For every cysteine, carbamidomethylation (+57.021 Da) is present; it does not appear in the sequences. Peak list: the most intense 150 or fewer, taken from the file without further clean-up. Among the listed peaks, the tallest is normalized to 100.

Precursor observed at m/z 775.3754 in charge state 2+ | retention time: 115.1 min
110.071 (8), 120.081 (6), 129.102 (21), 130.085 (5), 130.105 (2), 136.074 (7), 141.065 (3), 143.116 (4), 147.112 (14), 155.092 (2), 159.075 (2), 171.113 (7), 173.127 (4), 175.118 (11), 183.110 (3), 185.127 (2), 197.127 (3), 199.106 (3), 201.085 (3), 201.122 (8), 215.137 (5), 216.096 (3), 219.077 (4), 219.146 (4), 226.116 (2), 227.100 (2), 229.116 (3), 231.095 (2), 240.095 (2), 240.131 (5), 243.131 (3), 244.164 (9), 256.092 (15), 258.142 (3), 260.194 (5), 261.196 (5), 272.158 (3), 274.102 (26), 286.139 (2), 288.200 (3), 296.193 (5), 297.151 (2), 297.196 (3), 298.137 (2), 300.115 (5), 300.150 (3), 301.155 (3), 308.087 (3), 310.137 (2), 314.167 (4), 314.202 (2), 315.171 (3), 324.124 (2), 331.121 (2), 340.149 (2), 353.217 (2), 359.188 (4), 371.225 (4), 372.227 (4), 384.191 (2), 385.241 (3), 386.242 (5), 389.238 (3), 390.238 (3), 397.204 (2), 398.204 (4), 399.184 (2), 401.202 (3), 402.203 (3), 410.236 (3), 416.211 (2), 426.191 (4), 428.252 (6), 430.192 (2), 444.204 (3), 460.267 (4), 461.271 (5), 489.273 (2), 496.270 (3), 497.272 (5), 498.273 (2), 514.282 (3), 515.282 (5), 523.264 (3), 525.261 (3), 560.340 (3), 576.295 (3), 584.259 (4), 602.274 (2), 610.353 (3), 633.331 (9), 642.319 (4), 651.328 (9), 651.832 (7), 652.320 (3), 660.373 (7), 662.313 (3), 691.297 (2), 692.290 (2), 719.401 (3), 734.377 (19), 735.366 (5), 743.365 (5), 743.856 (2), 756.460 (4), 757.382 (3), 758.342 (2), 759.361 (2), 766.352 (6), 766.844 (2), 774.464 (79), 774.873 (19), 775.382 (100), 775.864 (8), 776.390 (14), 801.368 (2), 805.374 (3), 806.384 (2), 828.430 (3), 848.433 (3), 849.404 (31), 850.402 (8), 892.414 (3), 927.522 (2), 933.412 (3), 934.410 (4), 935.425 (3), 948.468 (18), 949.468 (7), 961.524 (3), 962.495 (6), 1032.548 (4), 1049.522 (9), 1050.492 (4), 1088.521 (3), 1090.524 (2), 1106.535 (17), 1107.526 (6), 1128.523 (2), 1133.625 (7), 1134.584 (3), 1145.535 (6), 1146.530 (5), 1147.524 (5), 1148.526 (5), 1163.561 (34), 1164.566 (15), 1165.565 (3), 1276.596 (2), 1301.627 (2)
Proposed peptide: ASDLGGTVDTGSAGSVR
Confidence in the match: confident
Theoretical neutral mass: 1548.7380 Da | Mass error: -1.1 ppm | Matched intensity: 30% | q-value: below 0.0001 | Protein: Caskin-1 isoform X1 (caskin1, A0AB32TL61) | Position in protein: 1060-1076 | Protein's organism: Danio rerio
Marked peaks: [(175.12, "y1 +R"), (489.27, "y5"), (633.33, "y7 +GS"), (734.38, "y8 +T"), (849.40, "y9 +D"), (948.47, "y10 +V"), (1049.52, "y11 +T"), (525.26, "y11^2"), (1106.54, "y12 +G"), (1163.56, "y13 +G"), (159.08, "b2 +AS"), (274.10, "b3 +D"), (444.20, "b5 +LG"), (602.27, "b7 +GT"), (1088.52, "y12-H2O"), (1145.54, "y13-H2O"), (141.07, "b2-H2O"), (256.09, "b3-H2O"), (426.19, "b5-H2O"), (584.26, "b7-H2O"), (416.21, "a5"), (216.10, "int GGT"), (240.13, "int GTV-H2O"), (258.14, "int GTV"), (286.14, "int DLG"), (850.40, "y9+i"), (949.47, "y10+i"), (1146.53, "y13-H2O+i"), (1147.52, "y13-H2O+2i"), (1148.53, "y13-H2O+3i"), (1164.57, "y13+i"), (1165.57, "y13+2i")]

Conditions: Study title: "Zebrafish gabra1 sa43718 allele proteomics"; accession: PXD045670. Organism(s): Danio rerio. Proteomics of whole brain homogenates from zebrafish larvae carrying the gabra1 sa43718 nonsense allele compared with wildtype siblings. Pools of nine brains per genotype with two biological replicates were analysed to find proteins with abnormal expression after loss of gabra1 function. TCA precipitation, PreOmics iST tryptic digestion, C18 nanoLC (180 min gradient), Q Exactive Plus DDA top10 positive mode, label-free spectral counts. Recorded for this sample: material: whole brain homogenate. Digestion was done with trypsin.